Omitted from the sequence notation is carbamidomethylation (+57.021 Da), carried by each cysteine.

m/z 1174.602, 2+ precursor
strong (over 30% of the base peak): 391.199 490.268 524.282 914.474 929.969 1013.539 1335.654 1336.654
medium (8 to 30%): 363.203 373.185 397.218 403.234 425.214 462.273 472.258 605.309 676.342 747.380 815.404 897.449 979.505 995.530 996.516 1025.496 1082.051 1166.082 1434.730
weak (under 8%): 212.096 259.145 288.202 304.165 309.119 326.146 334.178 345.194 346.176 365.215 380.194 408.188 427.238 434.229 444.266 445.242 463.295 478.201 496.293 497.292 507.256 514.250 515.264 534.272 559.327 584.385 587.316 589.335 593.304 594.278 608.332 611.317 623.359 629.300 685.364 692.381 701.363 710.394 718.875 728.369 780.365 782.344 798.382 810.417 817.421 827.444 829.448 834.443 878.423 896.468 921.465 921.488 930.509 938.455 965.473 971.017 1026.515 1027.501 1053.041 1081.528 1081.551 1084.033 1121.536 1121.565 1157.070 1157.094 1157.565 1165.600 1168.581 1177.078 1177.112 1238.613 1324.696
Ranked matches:
1. GIGYVPNNVVPNVFMAAAMDLR (almost certain, 99%)
Molecular formula: C105H166N28O29S2 | Calculated monoisotopic mass: 2347.1817 Da | Matched intensity: 81% | Bonds covered: 16 of 21 | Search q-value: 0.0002 | Precursor neutral mass: 2347.189 Da | Termini: one end was not made by the enzyme | Residues whose order the peaks leave open: G1-Y4, N12-V13, L21-R22
Assignments: 288.202: y2, 403.234: y3, 534.272: y4, 605.309: y5, 676.342: y6, 747.380: y7, 878.423: y8, 1025.496: y9, 1238.613: y11, 1335.654: y12, 1434.730: y13, 929.969: y17(2+), 979.505: y18(2+), 391.199: b4, 490.268: b5, 587.316: b6, 701.363: b7, 815.404: b8, 914.474: b9, 1013.539: b10, 921.465: y17-NH3(2+), 373.185: b4-H2O, 472.258: b5-H2O, 798.382: b8-NH3, 896.468: b9-H2O, 897.449: b9-NH3, 995.530: b10-H2O, 996.516: b10-NH3, 363.203: a4, 462.273: a5, 559.327: a6, 1165.600: p-H2O(2+), 1166.082: p-NH3(2+), 326.146: int(PNN), 334.178: int(IGY), 425.214: int(VPNN), 524.282: int(PNNVV), 1336.654: y12 iso1

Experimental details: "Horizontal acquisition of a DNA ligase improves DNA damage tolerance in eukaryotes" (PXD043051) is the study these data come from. Taxon: Adineta vaga. Enzyme: trypsin. Source instrument: timsTOF Pro.